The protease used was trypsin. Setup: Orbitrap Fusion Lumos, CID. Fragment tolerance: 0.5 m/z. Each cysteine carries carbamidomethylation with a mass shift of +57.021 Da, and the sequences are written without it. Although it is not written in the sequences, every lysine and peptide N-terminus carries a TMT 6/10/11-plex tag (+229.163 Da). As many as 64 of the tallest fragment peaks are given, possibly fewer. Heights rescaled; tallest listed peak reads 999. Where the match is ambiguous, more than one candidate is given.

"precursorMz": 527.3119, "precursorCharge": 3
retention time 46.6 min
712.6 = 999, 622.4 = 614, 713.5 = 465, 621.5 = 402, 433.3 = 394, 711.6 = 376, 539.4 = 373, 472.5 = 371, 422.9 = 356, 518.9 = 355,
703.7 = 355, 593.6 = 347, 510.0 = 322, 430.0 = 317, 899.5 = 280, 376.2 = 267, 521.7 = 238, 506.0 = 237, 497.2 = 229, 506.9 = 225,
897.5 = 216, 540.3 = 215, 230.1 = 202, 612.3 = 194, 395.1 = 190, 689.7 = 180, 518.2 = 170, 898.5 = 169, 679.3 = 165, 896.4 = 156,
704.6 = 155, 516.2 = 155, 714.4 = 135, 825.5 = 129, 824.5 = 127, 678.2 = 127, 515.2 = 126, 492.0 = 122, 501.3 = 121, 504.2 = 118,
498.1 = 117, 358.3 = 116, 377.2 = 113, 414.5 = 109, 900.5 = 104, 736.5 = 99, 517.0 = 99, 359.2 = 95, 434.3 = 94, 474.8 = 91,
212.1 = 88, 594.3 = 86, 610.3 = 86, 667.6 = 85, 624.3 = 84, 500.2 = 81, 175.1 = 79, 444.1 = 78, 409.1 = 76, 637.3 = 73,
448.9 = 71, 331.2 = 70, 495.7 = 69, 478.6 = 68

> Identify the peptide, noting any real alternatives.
{"QKEVIEGYR": "very strong"}

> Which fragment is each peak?
175.1 y1 | 395.1 y3 | 637.3 y5 | 736.5 y6 | 433.3 y7^2 | 358.3 b1 | 422.9 b3^2 | 472.5 b4^2 | 593.6 b6^2 | 622.4 b7^2 | 703.7 b8^2

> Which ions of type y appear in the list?
y1, y3, y5, y6 and y7.

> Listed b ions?
b1, b3, b4, b6, b7 and b8.

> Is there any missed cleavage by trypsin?
Missed cleavages: 1; C-terminal to K2.

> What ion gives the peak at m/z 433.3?
The ion observed at m/z 433.3 is y7^2. It represents the last 7 residues (EVIEGYR), charge 2+.